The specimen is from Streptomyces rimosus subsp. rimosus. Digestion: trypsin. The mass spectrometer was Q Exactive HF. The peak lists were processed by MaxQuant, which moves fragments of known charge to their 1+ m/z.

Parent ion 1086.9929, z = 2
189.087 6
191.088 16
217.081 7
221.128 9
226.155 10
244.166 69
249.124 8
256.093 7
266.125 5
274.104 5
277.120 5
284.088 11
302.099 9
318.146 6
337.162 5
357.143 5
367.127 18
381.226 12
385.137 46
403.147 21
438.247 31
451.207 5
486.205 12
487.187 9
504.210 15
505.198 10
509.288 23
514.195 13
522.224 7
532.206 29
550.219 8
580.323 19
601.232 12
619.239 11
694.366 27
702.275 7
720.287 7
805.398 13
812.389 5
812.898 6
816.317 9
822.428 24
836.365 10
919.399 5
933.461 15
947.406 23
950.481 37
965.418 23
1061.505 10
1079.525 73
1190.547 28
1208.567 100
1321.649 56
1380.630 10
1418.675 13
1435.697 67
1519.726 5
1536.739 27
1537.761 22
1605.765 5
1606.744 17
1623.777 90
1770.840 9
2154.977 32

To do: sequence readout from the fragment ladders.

With a charge of 2+, the precursor at m/z 1086.9929 amounts to 2171.971 Da as a neutral molecule.

The y ions, taken from the C-terminus, build up from water plus a proton (19.018):
y2 244.166: +225.148 = possibly K + P (order not shown)
y3 381.226: +137.060 = H
y4 438.247: +57.021 = G
y5 509.288: +71.041 = A
y6 580.323: +71.035 = A
y7 694.366: +114.043 = N
y8 822.428: +128.062 = Q
y9 950.481: +128.053 = Q
y10 1079.525: +129.044 = E
y11 1208.567: +129.042 = E
y12 1321.649: +113.082 = L/I
y13 1435.697: +114.048 = N
y14 1536.739: +101.042 = T
y15 1623.777: +87.038 = S
y16 1770.840: +147.063 = F
Delta mass, final y ion to intact peptide (MH+): 402.14 = a gap, not read here

b ladder, starting at 1.007 for a proton, read from the N-terminus:
b 302.099: +301.092 = possibly D + W (order not shown)
b 403.147: +101.048 = T
b 550.219: +147.072 = F
b 965.418: +415.199 = a gap, not read here

From these steps alone: [301.092 Da]TFSTNLEEQQNAAGH[225.148 Da]. L is written for L/I.

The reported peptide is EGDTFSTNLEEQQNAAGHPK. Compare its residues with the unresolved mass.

Gap 301.092 -> EGD (301.091)
Gap 225.148 -> PK (225.148)
Its calculated mass is 2171.972 Da, and the precursor gives 2171.971.

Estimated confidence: 99%
Assignments: 244.17 is y2, 381.23 is y3, 438.25 is y4, 509.29 is y5, 580.32 is y6, 694.37 is y7, 822.43 is y8, 950.48 is y9, 1079.53 is y10, 1208.57 is y11, 1321.65 is y12, 1435.70 is y13, 1536.74 is y14, 1623.78 is y15, 812.39 is y15(2+), 1770.84 is y16, 302.10 is b3, 403.15 is b4, 550.22 is b5, 965.42 is b9, 226.16 is y2-18, 805.40 is y8-17, 933.46 is y9-17, 1061.51 is y10-18, 1190.55 is y11-18, 1418.68 is y13-17, 1519.73 is y14-17, 1605.77 is y15-18, 1606.74 is y15-17, 284.09 is b3-18, 385.14 is b4-18, 532.21 is b5-18, 619.24 is b6-18, 720.29 is b7-18, 947.41 is b9-18, 274.10 is a3, 522.22 is a5, 189.09 is int(ST), 217.08 is int(DT), 221.13 is int(TF-28), 249.12 is int(TF), 266.13 is int(AGH), 337.16 is int(AAGH)